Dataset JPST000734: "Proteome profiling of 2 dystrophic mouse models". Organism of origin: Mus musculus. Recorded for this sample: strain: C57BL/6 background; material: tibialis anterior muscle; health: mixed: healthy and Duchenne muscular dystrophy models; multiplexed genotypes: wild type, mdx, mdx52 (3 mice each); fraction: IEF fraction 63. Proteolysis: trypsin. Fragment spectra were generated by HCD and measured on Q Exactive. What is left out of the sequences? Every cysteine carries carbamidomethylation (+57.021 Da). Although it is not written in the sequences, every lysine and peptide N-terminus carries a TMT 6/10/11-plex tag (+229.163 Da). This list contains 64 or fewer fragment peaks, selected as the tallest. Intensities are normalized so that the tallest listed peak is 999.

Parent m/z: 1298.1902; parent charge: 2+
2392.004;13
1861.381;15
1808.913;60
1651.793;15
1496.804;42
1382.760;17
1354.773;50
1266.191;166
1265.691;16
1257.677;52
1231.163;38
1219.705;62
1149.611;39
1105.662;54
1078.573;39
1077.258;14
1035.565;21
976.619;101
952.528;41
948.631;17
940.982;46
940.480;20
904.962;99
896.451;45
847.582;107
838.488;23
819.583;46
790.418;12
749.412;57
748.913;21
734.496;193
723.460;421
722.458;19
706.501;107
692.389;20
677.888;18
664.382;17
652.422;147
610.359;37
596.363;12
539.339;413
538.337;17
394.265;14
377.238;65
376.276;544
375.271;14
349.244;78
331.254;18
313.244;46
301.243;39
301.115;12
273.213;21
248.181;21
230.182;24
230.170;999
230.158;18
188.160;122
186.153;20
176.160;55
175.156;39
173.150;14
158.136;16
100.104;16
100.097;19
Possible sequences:
1. FKLEENYNM(+15.99)NDALYK (firm)
Formula: C109[13C]12H186N23[15N]3O34S; Theoretical neutral mass: 2594.3659 Da; Precursor error: -0.0 ppm; Explained intensity: 77%; Cleavages seen: 14 of 14; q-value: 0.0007; Order not shown by the fragments: none
Assignments: 230.170 = cleaved tag | 376.276 = y1 | 723.460 = y4 | 539.339 = y2 | 734.496 = b2 | 1266.191 = prec-CH4SO++ | 652.422 = y3 | 847.582 = b3 | 706.501 = a2 | 976.619 = b4 | 349.244 = a1 | 377.238 = b1 | 1219.705 = b6 | 1808.913 = b11-CH4SO | 1105.662 = b5 | 1354.773 = a7 | 819.583 = a3 | 1496.804 = b8 | 952.528 = y6 | 1149.611 = y8-CH4SO | 838.488 = y5 | 748.913 = b8++ | 1035.565 = y7-CH4SO | 1382.760 = b7 | 948.631 = a4 | 301.115 = internal NDA